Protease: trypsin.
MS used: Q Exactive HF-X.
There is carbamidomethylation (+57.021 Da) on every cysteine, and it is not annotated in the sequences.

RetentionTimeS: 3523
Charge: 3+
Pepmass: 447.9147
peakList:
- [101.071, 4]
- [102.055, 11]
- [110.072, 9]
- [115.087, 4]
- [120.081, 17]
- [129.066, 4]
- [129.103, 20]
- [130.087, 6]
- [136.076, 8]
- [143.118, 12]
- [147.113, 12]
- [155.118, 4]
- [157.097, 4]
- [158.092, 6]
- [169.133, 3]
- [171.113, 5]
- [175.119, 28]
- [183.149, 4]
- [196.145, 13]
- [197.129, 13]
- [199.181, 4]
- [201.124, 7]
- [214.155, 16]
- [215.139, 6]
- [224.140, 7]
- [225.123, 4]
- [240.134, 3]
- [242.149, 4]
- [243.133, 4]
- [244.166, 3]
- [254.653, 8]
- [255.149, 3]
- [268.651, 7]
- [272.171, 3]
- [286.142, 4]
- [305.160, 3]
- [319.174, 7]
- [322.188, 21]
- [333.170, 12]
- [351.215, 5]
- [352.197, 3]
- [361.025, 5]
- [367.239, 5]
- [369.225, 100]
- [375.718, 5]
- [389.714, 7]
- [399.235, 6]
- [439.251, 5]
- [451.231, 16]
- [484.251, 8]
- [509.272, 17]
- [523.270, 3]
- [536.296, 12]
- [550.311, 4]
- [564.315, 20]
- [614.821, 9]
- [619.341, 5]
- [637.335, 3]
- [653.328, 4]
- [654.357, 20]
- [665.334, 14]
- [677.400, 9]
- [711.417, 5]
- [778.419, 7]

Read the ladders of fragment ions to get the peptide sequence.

The precursor at m/z 447.9147, charge 3+, has a neutral mass of 1340.722 Da.

Reading the y ions from the C-terminus, with water plus a proton (19.018) as the start:
y1 175.119: +156.101 = R
y2 322.188: +147.069 = F
y3 451.231: +129.043 = E
y4 564.315: +113.084 = L/I
y5 677.400: +113.085 = L/I
Interval from the last y ion to the full peptide (MH+): 664.33 = a gap, not read here

b-ion ladder, read starting at the N-terminus, from a single proton (1.007):
b2 243.133: +242.126 = a gap (could be E + L/I, or K + N, in either order)
b3 399.235: +156.102 = R
b4 536.296: +137.061 = H
b5 665.334: +129.038 = E
b6 778.419: +113.085 = L/I

What the steps support is [gap 242.126]RHELLEFR; they leave the rest open. L stands for leucine or isoleucine, which have the same mass.

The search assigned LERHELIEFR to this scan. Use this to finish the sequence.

- LE: calculated 242.127, observed 242.126
Its calculated mass is 1340.720 Da, and the precursor gives 1340.722.

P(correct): 0.99
Interpreted peaks: [(102.055, "imm E"), (110.072, "imm H"), (120.081, "imm F"), (158.092, "y1-NH3"), (175.119, "y1"), (215.139, "a2"), (225.123, "b2-H2O"), (243.133, "b2"), (268.651, "b4(2+)"), (305.160, "y2-NH3"), (322.188, "y2"), (333.170, "b5(2+)"), (389.714, "b6(2+)"), (399.235, "b3"), (451.231, "y3"), (536.296, "b4"), (550.311, "y8(2+)"), (564.315, "y4"), (614.821, "y9(2+)"), (665.334, "b5"), (677.400, "y5"), (778.419, "b6")]